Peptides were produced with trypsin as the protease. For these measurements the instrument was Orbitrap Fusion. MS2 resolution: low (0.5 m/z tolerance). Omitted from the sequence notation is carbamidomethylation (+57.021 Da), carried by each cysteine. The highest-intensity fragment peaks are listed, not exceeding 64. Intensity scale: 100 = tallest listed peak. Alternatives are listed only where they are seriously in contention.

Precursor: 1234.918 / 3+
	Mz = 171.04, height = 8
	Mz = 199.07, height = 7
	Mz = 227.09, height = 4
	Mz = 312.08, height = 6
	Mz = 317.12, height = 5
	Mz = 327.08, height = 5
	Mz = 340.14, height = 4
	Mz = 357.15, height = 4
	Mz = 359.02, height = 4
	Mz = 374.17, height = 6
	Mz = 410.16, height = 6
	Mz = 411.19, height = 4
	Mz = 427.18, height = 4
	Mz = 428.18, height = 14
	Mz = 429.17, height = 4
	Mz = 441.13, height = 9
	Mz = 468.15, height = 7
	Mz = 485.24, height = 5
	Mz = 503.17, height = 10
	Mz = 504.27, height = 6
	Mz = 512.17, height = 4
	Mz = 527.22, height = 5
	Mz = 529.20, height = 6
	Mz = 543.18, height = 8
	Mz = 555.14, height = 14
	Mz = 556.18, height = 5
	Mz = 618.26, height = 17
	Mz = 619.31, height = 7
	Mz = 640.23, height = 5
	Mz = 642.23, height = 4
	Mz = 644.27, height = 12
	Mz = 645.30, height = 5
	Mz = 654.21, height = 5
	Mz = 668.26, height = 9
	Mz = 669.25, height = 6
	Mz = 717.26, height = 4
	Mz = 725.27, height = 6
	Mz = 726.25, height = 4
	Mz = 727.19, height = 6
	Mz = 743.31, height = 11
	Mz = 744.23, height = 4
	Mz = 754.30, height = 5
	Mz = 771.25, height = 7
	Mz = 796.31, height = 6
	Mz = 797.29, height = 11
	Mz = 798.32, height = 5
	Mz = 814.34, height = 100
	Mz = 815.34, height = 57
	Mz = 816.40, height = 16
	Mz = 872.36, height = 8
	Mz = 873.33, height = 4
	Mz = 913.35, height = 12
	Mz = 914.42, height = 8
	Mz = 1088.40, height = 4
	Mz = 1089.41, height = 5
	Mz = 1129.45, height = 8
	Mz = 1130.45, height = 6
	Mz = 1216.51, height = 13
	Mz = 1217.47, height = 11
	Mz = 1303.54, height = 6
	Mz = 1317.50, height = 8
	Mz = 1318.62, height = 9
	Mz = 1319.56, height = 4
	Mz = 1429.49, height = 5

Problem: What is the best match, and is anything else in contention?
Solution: TPTQTDVESEKSPEIQADVDSQTSSEVPVDENLK (99%)

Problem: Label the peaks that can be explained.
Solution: {"171.04": "a2", "199.07": "b2", "357.15": "y3-NH3", "374.17": "y3", "410.16": "b4-H2O", "428.18": "b4", "429.17": "b4 isotope", "485.24": "y4-H2O", "503.17": "y4", "512.17": "b5-NH3", "529.20": "b5", "618.26": "y5", "619.31": "y5 isotope", "644.27": "b6", "645.30": "b6 isotope", "717.26": "y6", "725.27": "b7-H2O", "743.31": "b7", "744.23": "b7 isotope", "796.31": "y7-H2O", "797.29": "y7-NH3", "798.32": "y7-NH3 isotope", "814.34": "y7", "815.34": "y7 isotope", "872.36": "b8", "873.33": "b8 isotope", "913.35": "y8", "914.42": "y8 isotope", "1088.40": "b10", "1129.45": "y10 or b21++", "1216.51": "y11 or b11", "1303.54": "b12", "1317.50": "y12"}

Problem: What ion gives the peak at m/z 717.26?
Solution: m/z 717.26 corresponds to y6, i.e. the last 6 residues (VDENLK), charge 1+.

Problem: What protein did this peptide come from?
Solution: Tetratricopeptide TPR_2 (Tery_3314, Q10ZA6), residues 837 to 870.